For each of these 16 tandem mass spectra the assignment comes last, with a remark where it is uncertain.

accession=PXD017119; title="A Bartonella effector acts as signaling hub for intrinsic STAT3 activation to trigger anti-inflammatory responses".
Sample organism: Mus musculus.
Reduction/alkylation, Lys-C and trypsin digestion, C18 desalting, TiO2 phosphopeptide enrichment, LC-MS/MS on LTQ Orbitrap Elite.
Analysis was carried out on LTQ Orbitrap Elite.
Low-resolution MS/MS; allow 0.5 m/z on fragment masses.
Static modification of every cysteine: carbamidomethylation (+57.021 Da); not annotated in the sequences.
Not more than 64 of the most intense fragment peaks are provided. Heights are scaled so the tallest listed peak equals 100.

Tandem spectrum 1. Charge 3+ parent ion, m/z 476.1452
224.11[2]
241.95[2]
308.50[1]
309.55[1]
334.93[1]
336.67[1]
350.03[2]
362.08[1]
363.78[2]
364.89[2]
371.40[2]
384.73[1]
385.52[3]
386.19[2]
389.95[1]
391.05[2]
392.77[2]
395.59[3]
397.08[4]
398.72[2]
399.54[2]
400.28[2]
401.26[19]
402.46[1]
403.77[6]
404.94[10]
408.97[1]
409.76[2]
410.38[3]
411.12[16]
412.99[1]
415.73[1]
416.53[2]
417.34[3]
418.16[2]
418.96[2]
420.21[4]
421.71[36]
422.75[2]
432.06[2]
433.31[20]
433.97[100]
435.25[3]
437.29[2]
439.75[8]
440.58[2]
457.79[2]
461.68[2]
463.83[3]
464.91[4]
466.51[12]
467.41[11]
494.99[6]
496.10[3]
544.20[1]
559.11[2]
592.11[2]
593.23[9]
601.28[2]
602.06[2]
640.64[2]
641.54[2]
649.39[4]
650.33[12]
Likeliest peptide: S(ph)GHT(ph)PS(ph)M(ox)YYK (25%); alternatively S(ph)GHTPS(ph)M(ox)Y(ph)YK (20%); alternatively SGHT(ph)PS(ph)M(ox)Y(ph)YK (15%); alternatively S(ph)GHTPS(ph)M(ox)YY(ph)K (10%)
Peak identities (best match): none made

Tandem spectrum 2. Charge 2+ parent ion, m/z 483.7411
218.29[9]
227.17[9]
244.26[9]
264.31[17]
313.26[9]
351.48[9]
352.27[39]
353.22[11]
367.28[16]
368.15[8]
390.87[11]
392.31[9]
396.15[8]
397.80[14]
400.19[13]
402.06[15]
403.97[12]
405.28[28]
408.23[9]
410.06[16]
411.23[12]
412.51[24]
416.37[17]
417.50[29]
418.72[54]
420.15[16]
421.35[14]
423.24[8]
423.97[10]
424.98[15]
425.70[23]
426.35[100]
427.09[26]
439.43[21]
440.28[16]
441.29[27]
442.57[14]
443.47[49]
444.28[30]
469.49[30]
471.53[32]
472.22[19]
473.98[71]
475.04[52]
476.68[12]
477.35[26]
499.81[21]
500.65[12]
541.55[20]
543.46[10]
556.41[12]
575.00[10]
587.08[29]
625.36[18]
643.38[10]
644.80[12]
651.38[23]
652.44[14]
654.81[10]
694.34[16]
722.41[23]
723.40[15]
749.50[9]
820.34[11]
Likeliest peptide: SRS(ph)LPQAK (95%)
Intensity explained: 20% | Taxon: Mus musculus
Peak identities: b4-H3PO4 426.35; y4 443.47; b7-H3PO4 722.41; b6-H3PO4 651.38; y6-H3PO4 625.36; y5 556.41; b7 820.34; y2 218.29; b2-NH3 227.17; b2 244.26

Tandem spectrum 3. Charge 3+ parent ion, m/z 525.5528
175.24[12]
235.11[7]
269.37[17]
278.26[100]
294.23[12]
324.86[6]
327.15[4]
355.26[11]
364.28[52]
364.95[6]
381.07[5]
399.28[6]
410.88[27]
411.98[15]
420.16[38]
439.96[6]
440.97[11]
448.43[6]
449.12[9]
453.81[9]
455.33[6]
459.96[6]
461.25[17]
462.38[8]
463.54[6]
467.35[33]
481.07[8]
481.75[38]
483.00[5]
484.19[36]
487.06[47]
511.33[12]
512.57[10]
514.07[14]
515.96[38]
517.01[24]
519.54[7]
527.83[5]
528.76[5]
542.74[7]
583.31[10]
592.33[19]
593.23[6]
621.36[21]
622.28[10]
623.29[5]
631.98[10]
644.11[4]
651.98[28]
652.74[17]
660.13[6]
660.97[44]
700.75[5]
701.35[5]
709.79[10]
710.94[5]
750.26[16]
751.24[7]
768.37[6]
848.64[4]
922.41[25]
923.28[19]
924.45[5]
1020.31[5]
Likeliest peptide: unidentified

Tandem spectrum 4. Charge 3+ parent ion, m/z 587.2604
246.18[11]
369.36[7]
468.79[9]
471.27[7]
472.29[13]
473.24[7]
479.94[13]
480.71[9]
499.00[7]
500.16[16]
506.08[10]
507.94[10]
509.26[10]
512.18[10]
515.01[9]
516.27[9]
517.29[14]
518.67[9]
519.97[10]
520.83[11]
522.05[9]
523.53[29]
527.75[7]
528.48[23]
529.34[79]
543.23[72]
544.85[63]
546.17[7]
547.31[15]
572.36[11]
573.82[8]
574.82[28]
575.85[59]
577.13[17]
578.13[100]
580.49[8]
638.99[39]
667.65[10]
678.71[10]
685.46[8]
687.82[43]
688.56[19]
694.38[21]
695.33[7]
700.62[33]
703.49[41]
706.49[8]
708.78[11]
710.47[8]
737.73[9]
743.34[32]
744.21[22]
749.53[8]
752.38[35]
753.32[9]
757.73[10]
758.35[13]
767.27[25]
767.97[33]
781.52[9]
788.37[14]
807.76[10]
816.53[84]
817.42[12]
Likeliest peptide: KPGGPS(ph)AST(ph)PKTQTDK (65%); alternatively KPGGPSAS(ph)T(ph)PKTQTDK (15%); alternatively KPGGPS(ph)AS(ph)TPKTQTDK (10%)
Peak identities (best match): y15++ 816.53; y9++ 543.23; y15+++ 544.85; b11-H2O++ 575.85; y14++ 767.97; b15-H3PO4++ 758.35; b10++ 520.83

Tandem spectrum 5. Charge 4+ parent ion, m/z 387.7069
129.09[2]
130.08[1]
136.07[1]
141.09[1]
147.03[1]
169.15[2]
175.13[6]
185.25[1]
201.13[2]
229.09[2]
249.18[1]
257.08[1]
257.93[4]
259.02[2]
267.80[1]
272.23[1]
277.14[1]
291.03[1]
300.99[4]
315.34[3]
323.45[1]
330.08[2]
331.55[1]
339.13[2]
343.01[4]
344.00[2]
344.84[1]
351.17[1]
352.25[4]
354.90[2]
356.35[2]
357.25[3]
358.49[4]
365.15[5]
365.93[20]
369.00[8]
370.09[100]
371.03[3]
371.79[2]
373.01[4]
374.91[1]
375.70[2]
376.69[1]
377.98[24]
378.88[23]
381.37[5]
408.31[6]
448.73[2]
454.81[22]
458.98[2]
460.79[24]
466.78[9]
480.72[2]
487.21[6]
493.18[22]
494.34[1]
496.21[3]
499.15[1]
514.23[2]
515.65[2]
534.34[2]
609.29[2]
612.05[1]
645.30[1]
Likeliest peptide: GKPS(ph)FTRHPSLIK (50%); alternatively GKPSFT(ph)RHPSLIK (20%); alternatively GKPSFTRHPS(ph)LIK (20%)
Taxon: Mus musculus
Peak identities (best match): b6-H3PO4++ 300.99; b4-H3PO4 352.25

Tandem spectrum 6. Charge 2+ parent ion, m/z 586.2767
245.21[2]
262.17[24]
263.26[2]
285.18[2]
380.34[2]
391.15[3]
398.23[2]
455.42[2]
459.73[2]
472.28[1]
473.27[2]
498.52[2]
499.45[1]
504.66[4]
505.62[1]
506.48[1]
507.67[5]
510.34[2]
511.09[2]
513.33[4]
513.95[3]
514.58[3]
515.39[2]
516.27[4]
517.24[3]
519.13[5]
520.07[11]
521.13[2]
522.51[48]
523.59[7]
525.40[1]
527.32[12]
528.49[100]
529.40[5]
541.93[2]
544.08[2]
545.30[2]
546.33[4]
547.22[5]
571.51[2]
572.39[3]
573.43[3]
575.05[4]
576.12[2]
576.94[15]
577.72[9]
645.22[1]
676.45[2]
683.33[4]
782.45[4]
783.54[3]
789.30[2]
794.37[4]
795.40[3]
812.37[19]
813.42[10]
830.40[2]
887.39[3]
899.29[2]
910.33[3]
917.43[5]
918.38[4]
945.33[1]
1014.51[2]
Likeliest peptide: RKLESS(ph)ESR (55%); alternatively RKLES(ph)SESR (40%)
Taxon: Mus musculus
Peak identities (best match): y2 262.17; b7-H3PO4 812.37; prec-H2O++ 576.94; b4 527.32; b7-H3PO4 M+1 813.42; y5-H3PO4 547.22; y8-H3PO4 917.43; b6-H3PO4 683.33; y8-H3PO4 M+1 918.38; y3 391.15; y7 887.39; b7 910.33; y7-H3PO4 789.30; b8-H3PO4 899.29; b4-NH3 510.34; y6-H3PO4 676.45; b3-H2O 380.34; y2-NH3 245.21

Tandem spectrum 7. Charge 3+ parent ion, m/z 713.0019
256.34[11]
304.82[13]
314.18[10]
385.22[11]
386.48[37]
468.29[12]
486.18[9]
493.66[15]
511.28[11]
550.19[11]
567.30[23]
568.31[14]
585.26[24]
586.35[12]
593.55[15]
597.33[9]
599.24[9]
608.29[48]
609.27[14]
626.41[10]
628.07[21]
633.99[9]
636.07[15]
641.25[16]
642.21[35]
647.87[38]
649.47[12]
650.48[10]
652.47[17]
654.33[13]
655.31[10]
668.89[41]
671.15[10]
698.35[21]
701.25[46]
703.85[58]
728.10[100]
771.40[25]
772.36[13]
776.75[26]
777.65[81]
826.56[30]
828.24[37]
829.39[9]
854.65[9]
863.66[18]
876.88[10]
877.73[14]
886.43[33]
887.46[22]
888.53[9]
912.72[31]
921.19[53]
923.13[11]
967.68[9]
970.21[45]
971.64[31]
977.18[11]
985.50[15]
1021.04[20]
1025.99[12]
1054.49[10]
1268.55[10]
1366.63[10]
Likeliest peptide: PTDATVSLS(ph)SLVDYPHQAR (55%); alternatively PTDATVS(ph)LSSLVDYPHQAR (25%); alternatively PTDATVSLSS(ph)LVDYPHQAR (15%)
Taxon: Mus musculus
Peak identities (best match): y13-H3PO4++ 728.10; y17-H3PO4++ 921.19; y5 608.29; y17++ 970.21; y15-H3PO4++ 828.24; y6++ 386.48; y7 886.43; y16++ 912.72; y18-H3PO4++ 971.64; y14++ 826.56; y13++ 776.75; y6 771.40; b6 585.26; b6-H2O 567.30; y7 M+1 887.46; y11-H3PO4++ 628.07; y16-H3PO4++ 863.66; y8 985.50; y10++ 593.55; y5 M+1 609.27; b7-H2O 654.33; y6 M+1 772.36; y5++ 304.82; b6 M+1 586.35; y9++ 550.19; y4++ 256.34; b4 385.22; y4 511.28; b13 1366.63; b11-H3PO4 1054.49; y15++ 876.88; b13-H3PO4 1268.55; b3 314.18; b12++ 626.41; b5 486.18

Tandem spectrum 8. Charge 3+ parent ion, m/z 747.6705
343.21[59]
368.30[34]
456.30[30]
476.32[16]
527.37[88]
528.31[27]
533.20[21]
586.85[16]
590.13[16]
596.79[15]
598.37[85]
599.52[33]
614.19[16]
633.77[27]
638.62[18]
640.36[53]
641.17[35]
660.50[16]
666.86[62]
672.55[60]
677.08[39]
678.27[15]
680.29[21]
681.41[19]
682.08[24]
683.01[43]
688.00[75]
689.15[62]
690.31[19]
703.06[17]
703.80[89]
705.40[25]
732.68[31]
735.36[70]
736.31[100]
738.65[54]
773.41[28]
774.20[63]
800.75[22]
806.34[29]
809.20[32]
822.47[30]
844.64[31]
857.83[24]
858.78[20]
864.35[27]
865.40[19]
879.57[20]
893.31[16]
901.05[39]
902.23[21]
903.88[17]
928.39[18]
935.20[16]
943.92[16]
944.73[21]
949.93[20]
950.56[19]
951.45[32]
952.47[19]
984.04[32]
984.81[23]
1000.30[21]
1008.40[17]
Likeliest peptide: KQEFM(ox)S(ph)DTNLSEHAAIPAR (90%); alternatively KQEFM(ox)SDT(ph)NLSEHAAIPAR (5%)
Intensity explained: 40% | Taxon: Mus musculus
Peak identities (best match): y5 527.37; y6 598.37; y7 735.36; y3 343.21; y12++ or b11-H3PO4++ 640.36; b16-H3PO4++ 901.05; y6 M+1 599.52; y9 951.45; b15-H3PO4++ 844.64; y4 456.30; b13++ 822.47; b13-H3PO4++ 773.41; y5 M+1 528.31; b7-H3PO4 or y8 864.35; b14++ 857.83; b4 or y10++ 533.20; b5 680.29; y16-H3PO4++ 879.57; b16++ or b17-H3PO4++ 949.93; y9 M+1 952.47; y16++ 928.39; y9++ 476.32; y17-H3PO4++ 943.92; b15++ 893.31; b10-H3PO4++ 596.79

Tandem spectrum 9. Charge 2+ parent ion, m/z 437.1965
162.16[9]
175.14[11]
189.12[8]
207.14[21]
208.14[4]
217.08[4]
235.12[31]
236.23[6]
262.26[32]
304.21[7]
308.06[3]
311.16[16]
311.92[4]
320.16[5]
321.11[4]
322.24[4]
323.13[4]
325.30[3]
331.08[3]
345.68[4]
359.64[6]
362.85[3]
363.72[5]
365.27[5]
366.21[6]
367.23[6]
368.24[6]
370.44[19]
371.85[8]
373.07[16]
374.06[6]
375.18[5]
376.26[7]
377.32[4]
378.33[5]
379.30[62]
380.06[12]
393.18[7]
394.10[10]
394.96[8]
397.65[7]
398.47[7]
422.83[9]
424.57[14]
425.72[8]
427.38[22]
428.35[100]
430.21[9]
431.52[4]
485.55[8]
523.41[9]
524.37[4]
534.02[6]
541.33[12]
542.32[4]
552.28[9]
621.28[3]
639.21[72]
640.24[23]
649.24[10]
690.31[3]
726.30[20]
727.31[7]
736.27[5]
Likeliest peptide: FSSS(ph)PLR (60%)
Peak identities: prec-H2O++ 428.35; y5 639.21; b2 235.12; y5 M+1 640.24; a2 207.14; y6 726.30; y5-H3PO4 541.33; y1 175.14; y4 552.28; b3-H2O 304.21; y6 M+1 727.31; y3-H2O 367.23; y5++ 320.16; y6++ 363.72; b3 322.24; y5-H3PO4 M+1 542.32; b2-H2O 217.08; y5-H2O 621.28

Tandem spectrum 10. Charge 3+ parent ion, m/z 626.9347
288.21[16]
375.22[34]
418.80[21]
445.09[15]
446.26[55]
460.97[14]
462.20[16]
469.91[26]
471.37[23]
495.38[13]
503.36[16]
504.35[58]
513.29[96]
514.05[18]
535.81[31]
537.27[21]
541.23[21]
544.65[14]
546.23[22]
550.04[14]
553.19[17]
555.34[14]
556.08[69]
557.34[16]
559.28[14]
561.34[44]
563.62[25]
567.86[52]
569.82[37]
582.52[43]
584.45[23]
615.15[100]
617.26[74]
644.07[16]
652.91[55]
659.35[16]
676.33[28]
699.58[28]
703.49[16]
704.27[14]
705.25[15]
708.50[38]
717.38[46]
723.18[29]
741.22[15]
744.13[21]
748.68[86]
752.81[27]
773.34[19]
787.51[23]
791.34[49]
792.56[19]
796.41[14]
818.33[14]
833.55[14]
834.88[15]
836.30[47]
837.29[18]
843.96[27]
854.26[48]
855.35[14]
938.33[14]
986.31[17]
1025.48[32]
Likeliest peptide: RGS(ph)GDTSISM(ox)DTEASIR (90%); alternatively RGSGDT(ph)SISM(ox)DTEASIR (5%)
Intensity explained: 44% | Taxon: Mus musculus
Peak identities (best match): y9++ 513.29; b12++ 652.91; y4 446.26; y7 791.34; b8 854.26; b13++ 717.38; y10++ 569.82; y3 375.22; y9 1025.48; b10-H2O++ 535.81; b7-H2O 723.18; y6 676.33; b14++ 752.81; b16-H2O++ 843.96; y8++ 469.91; b9++ 471.37; b8-H2O++ 418.80; y7-H2O 773.34; b5 553.19; b9-H2O++ 462.20; y2 288.21; y6-NH3 659.35; b7 741.22; b15++ 796.41; y15++ 833.55; b10++ 544.65; b8 M+1 855.35; y8 938.33

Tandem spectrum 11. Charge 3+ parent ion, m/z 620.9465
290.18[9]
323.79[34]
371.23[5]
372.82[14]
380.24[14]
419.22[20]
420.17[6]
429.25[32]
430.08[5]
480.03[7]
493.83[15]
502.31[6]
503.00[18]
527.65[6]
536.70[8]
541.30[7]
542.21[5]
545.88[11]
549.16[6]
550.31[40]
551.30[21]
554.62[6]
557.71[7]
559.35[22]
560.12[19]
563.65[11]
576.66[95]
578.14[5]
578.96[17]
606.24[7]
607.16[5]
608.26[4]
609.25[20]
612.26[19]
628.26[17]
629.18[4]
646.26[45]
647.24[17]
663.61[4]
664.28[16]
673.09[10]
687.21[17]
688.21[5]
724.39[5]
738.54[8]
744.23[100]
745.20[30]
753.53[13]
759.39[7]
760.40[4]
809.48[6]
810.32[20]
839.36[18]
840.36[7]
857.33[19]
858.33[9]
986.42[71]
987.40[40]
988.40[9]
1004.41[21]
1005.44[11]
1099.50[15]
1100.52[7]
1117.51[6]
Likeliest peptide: ELLKEEDFLGS(ph)TEDR (60%); alternatively ELLKEEDFLGST(ph)EDR (35%)
Taxon: Mus musculus
Peak identities (best match): y6 744.23; b8-H2O or y8-H2O 986.42; y6-H3PO4 646.26; b9-H2O++ 550.31; y6-H3PO4++ 323.79; y7++ or b7++ 429.25; y6 M+1 745.20; b9++ 559.35; y8 1004.41; y3 419.22; y13++ 810.32; y7 or b7 857.33; b7-H2O or y7-H2O 839.36; b8++ or y8++ 503.00; b10-H2O++ 578.96; y6-H3PO4 M+1 647.24; y5 687.21; b8-H2O++ or y8-H2O++ 493.83; b9-H2O 1099.50; y7-H3PO4++ 380.24; y6++ 372.82; y12++ 753.53; y8 M+1 1005.44; b12-H3PO4++ 673.09; y2 290.18; y7-H3PO4 759.39; y3 M+1 420.17; b9 1117.51; b6-H2O 724.39; y5 M+1 688.21; y7-H3PO4 M+1 760.40

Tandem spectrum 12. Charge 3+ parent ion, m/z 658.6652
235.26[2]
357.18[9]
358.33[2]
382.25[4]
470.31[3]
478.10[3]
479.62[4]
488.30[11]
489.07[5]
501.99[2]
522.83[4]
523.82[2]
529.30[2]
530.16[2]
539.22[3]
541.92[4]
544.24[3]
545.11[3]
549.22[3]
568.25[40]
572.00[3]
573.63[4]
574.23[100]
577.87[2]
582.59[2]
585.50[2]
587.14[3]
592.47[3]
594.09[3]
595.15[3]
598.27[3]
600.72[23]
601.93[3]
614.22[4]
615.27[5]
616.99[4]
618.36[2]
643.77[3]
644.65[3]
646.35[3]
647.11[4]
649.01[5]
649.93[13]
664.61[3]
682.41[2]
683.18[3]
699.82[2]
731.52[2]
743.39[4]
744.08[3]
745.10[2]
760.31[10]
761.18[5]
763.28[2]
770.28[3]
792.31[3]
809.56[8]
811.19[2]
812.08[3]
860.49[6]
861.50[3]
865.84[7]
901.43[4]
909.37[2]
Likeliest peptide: GVPHSASPVS(ph)PDGVHIPLK (80%); alternatively GVPHSAS(ph)PVSPDGVHIPLK (20%)
Taxon: Mus musculus
Peak identities (best match): y17-H3PO4+++ or y16+++ 574.23; y17-H2O+++ 600.72; y9++ 488.30; b16-H3PO4++ 760.31; y3 357.18; b10-H3PO4 901.43; y4 470.31; y3 M+1 358.33

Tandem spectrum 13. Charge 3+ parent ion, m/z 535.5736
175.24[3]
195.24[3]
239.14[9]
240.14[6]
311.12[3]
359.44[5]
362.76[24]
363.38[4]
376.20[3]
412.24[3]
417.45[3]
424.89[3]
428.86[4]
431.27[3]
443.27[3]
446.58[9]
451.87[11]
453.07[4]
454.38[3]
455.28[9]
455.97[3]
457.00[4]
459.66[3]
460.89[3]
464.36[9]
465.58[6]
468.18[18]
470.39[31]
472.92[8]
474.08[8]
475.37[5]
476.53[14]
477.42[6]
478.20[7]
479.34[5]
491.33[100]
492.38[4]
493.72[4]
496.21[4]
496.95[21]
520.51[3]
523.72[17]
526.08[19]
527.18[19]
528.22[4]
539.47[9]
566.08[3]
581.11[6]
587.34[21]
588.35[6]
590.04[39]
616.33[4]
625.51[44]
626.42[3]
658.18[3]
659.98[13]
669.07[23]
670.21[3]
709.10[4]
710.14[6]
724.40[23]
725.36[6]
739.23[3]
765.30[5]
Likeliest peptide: STS(ph)ATDTHHVELAR (40%); alternatively S(ph)TSATDTHHVELAR (35%); alternatively ST(ph)SATDTHHVELAR (20%)
Taxon: Mus musculus
Peak identities (best match): y11++ 625.51; y10++ 590.04; y6++ 362.76; y6 724.40; y5 587.34; y12-H3PO4++ 659.98; y9++ 539.47; y8-H2O++ or y12+++ 472.92; y5 M+1 588.35; y6 M+1 725.36; y7++ 431.27; b9-H3PO4++ 460.89; y1 175.24

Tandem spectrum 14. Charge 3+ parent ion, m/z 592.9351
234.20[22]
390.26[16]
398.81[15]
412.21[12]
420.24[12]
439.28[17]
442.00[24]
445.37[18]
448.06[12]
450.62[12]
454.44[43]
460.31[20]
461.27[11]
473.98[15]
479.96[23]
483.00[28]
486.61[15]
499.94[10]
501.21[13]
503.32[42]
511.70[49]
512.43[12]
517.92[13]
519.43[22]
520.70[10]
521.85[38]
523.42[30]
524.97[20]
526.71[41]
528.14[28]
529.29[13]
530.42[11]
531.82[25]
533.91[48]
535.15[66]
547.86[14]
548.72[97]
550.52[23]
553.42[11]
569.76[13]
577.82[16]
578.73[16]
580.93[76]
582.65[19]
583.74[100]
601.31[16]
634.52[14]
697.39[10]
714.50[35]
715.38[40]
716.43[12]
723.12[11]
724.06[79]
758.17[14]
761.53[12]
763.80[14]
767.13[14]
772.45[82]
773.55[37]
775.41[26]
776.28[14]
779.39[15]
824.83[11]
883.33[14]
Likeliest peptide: RVS(ph)SETHQGPGTPESK (55%); alternatively RVSS(ph)ETHQGPGTPESK (40%)
Taxon: Mus musculus
Peak identities (best match): y8 or b14++ 772.45; b8-H3PO4++ 454.44; b8++ 503.32; y7 715.38; y10++ 519.43; y2 234.20; y4 460.31; b7++ 439.28; y6-NH3 601.31; b7-H3PO4++ 390.26; b7-H3PO4 779.39; b15-H3PO4++ 767.13; y12++ 634.52; y11++ 569.76; y7 M+1 716.43; b4-H3PO4 412.21; y14++ 761.53; y7-H2O 697.39

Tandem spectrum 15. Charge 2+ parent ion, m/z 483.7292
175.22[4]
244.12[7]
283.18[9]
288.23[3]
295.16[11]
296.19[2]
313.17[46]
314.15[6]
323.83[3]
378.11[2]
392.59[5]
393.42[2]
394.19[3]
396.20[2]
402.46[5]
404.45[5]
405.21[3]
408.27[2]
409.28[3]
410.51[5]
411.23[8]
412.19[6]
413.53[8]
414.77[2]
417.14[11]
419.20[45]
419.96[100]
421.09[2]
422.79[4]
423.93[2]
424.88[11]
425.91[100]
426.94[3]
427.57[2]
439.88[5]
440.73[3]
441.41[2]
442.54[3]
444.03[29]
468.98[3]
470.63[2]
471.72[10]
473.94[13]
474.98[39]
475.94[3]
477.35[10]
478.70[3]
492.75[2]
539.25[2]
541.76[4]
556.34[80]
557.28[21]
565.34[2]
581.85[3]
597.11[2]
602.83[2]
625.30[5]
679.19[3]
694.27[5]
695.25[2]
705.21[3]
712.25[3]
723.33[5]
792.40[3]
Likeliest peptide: RSS(ph)PGNLR (98%)
Intensity explained: 35% | Taxon: Mus musculus
Peak identities: y5 556.34; b3-H3PO4 313.17; prec-H2O++ 474.98; y5 M+1 557.28; b5++ 283.18; b3 411.23; b2 244.12; y6-H3PO4 625.30; b7-H3PO4 694.27; y3 402.46; y6 723.33; y1 175.22; b6 679.19; y2 288.23; b3-NH3 394.19; b5 565.34; b7-H3PO4 M+1 695.25

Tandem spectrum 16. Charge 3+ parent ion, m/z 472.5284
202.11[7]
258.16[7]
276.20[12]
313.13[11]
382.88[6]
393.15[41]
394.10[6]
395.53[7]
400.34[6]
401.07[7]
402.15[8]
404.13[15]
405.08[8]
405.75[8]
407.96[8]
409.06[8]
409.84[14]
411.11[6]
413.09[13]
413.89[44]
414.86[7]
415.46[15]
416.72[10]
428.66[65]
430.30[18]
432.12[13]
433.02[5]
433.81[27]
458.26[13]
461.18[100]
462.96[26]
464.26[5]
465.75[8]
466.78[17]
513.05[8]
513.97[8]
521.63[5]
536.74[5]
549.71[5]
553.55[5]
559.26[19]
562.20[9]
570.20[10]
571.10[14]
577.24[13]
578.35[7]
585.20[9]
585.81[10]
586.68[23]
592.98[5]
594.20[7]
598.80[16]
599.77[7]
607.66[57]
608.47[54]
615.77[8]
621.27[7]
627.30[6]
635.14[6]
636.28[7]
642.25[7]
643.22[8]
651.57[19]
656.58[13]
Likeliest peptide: NSPGVS(ph)HSS(ph)QKK (35%); alternatively NSPGVSHS(ph)S(ph)QKK (35%); alternatively NSPGVS(ph)HS(ph)SQKK (20%)
Taxon: Mus musculus
Peak identities (best match): y10++ 607.66; y11++ 651.57; y9++ or y5-H3PO4 559.26; prec-H2O+++ 466.78; b10++ 571.10; b9-H3PO4++ 458.26; y4 570.20; y10+++ 405.75; b2 202.11